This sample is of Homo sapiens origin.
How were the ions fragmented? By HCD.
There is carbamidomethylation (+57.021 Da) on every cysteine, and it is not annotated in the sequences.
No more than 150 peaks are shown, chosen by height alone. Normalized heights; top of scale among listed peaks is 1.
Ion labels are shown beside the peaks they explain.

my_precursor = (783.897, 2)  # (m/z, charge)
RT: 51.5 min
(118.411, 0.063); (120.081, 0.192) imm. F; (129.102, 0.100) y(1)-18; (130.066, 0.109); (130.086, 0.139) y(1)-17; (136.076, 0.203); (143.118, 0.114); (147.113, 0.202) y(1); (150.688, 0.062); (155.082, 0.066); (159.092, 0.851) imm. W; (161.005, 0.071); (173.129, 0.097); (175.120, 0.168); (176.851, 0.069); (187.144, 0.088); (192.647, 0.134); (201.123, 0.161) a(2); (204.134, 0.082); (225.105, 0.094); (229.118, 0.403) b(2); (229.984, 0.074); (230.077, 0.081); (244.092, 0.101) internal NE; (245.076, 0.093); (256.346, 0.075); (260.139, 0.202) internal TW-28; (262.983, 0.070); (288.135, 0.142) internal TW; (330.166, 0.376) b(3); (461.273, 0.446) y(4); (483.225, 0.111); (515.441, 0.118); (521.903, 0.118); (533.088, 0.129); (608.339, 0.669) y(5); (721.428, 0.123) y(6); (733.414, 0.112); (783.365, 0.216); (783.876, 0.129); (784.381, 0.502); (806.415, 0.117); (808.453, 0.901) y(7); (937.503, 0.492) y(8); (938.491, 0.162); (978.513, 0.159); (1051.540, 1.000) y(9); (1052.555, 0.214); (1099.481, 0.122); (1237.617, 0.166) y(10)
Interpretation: LDTWNESIFSNIK
How sure: confident
Modified residues: none | Elemental formula: C71H107N17O23 | Calculated mass: 1565.7726 Da | Organism: Homo sapiens | Order not shown by the fragments: L1-D2, S10-I12